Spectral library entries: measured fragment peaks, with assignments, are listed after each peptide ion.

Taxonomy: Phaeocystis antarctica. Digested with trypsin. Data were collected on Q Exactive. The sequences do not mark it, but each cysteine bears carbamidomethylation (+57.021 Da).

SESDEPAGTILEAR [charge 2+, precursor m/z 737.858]
	102.055 12 E immonium
	110.072 6
	119.049 7
	120.081 8
	126.056 6
	129.102 26
	130.086 6
	136.076 100
	141.102 12
	147.113 11
	155.081 9
	157.097 6
	165.055 13
	169.097 15
	169.133 6
	171.076 9
	171.113 6
	175.119 19 y(1)
	182.081 19
	185.128 10
	185.165 14
	186.123 19
	187.108 9
	189.087 30 a(2)
	197.129 7
	200.104 5
	201.087 5
	201.123 5
	203.067 15
	213.160 8
	217.082 38 b(2)
	226.118 15 int(PAG)
	228.135 8
	240.170 5
	245.076 10
	246.157 16 y(2)
	250.119 6
	278.114 6
	286.103 6 b(3)-H2O
	299.172 16
	304.113 6 b(3)
	311.208 7
	315.130 6
	328.187 9
	332.109 12 int(ESD)
	345.144 7
	401.130 7 b(4)-H2O
	419.143 8 b(4)
	434.240 5
	462.233 5
	464.268 9 y(9)^2
	488.284 7 y(4)
	570.291 23
	601.366 5 y(5)
	759.437 19 y(7)
	812.458 5 y(8)-H2O
	830.473 13 y(8)
	898.459 6
	901.457 14
	927.527 96 y(9)
	1056.559 8 y(10)
	1135.554 6
	1171.580 7
	1258.630 10 y(12)
ID confidence: 99%

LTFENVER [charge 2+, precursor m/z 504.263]
	70.066 23
	72.082 37 V immonium
	74.061 14 T immonium
	84.045 10 E-H2O immonium
	84.081 12
	86.097 100 L/I immonium
	92.007 5
	101.071 9
	102.055 4 E immonium
	104.053 18
	110.072 14
	112.087 2 R-NH3 immonium
	116.071 2
	120.081 48 F immonium
	125.107 5
	127.087 6
	129.103 18
	130.086 6
	136.076 17
	142.123 15
	143.118 5
	147.112 7
	152.107 5
	155.082 2
	157.133 2
	158.093 2 y(1)-NH3
	169.097 2
	169.134 4
	171.113 2
	173.129 5
	175.119 21 y(1)
	183.113 6
	186.123 5
	187.107 2
	187.144 24 a(2)
	191.085 7
	191.119 2
	197.129 4 b(2)-H2O
	201.123 8
	204.134 7
	211.107 2
	215.140 11 b(2)
	219.113 2
	221.128 7 int(TF-CO)
	222.095 6
	249.124 9 int(TF)
	267.117 15
	267.146 2
	277.117 2 int(FE)
	304.161 4 y(2)
	329.190 2
	380.708 2
	391.164 2 int(FEN)
	500.247 2 y(4)-NH3
	517.273 14 y(4)
	522.306 2
	539.331 16
	646.315 15 y(5)
	650.363 4
	688.380 2
	711.377 2
	793.384 21 y(6)
	874.432 2
	894.433 7 y(7)
ID confidence: 99%

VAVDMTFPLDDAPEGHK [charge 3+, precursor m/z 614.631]
	129.102 100 y(1)-H2O
	130.086 37 y(1)-NH3
	136.075 74
	143.118 65 a(2)
	147.112 68 y(1)
	155.081 21
	157.134 17
	158.093 20
	159.091 34
	166.086 21
	169.097 19
	171.113 80 b(2)
	173.092 19
	173.128 20
	175.119 67
	183.112 19
	183.149 44
	185.128 19
	185.164 25
	187.144 29
	197.128 17
	199.180 68
	201.123 21
	211.144 23
	213.159 17
	215.139 29
	217.134 18
	221.128 22
	227.175 41
	228.098 20
	240.134 17
	285.155 19
	286.140 21 int(AVD)
	294.181 29
	330.110 33 int(DMT-H2O)
	348.122 16 int(DMT)
	458.235 18
	531.303 20
	539.762 33 y(10)^2
	567.287 50 y(5)
	571.317 24
	605.863 20
	638.323 33 y(6)
	671.226 34
	674.411 17
	684.403 23
	694.365 27
	717.388 20
	753.353 21 y(7)
	795.414 43
	834.285 33
	842.479 20
	844.521 34
	868.374 36 y(8)
	870.461 23
	903.466 22
	905.370 33
	933.364 27
	967.455 23
	981.471 21 y(9)
	982.588 41
	1002.537 29
	1057.505 21
	1078.518 88 y(10)
ID confidence: 99%

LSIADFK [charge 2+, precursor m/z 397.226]
	69.070 1
	70.066 8
	72.081 16
	84.045 4
	84.081 16 K-NH3 immonium
	86.097 100 L/I immonium
	92.014 1
	102.055 1
	110.071 1
	120.081 15 F immonium
	125.107 3
	129.102 15 y(1)-H2O
	130.086 5 y(1)-NH3
	136.075 1
	147.113 12 y(1)
	155.117 3
	173.128 14 a(2)
	175.118 4
	183.113 1 b(2)-H2O
	201.123 13 b(2)
	244.164 1
	294.181 17 y(2)
	300.154 1 int(IAD)
	409.208 3 y(3)
	480.243 6 y(4)
	593.325 4 y(5)
	680.364 5 y(6)
ID confidence: 95%